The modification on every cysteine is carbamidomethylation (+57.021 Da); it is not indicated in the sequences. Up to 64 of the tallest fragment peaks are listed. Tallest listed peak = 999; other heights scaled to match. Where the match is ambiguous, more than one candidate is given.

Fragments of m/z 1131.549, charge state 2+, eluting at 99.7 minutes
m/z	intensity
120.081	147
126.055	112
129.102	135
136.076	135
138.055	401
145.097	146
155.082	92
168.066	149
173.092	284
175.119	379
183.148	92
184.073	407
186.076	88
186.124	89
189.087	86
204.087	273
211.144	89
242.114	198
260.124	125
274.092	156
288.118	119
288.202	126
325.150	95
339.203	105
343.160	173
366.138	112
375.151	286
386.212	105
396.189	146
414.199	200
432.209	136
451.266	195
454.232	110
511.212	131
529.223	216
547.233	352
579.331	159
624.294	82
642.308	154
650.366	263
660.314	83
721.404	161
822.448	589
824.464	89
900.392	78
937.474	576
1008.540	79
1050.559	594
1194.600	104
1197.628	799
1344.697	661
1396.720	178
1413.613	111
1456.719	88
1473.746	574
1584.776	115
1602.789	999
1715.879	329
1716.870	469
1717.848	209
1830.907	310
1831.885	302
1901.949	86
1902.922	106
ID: TASTADIEEFFLDTAAQYIR (prob. 99%)
Cleavages seen: 18 of 19
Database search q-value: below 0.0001
Protein match: Complement C4B (Chido/Rodgers blood group) (LOC127366977, A0A8C4ES51)
Protein positions: 740-759
Species: Dicentrarchus labrax
Order taken from the database: T1-A2
Ion assignments:
- Imm-F, 120.08
- Imm-Y, 136.08
- a2+, 145.10
- b2-H2O+, 155.08
- b2+, 173.09
- y1+, 175.12
- int. ST, 189.09
- b3-H2O+, 242.11
- b3+, 260.12
- int. TAD, 288.12
- y2+, 288.20
- b4-H2O+, 343.16
- int. STAD, 375.15
- b5-H2O+, 414.20
- b5+, 432.21
- y3+, 451.27
- b6-H2O+, 529.22
- b6+, 547.23
- y4+, 579.33
- b7-H2O+, 642.31
- y5+, 650.37
- b7+, 660.31
- y6+, 721.40
- y7+, 822.45
- b9-H2O+, 900.39
- y8+, 937.47
- y9+, 1050.56
- y10+, 1197.63
- y11+, 1344.70
- y12-NH3+, 1456.72
- y12+, 1473.75
- y13-H2O+, 1584.78
- y13+, 1602.79
- y14+, 1715.88
- y14+ 13C, 1716.87
- y15+, 1830.91
- y16+, 1901.95

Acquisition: The sample analysed here came from Dicentrarchus labrax. The sample: material: blood serum. The proteins were cleaved with trypsin. Acquisition was done on Orbitrap Exploris 480.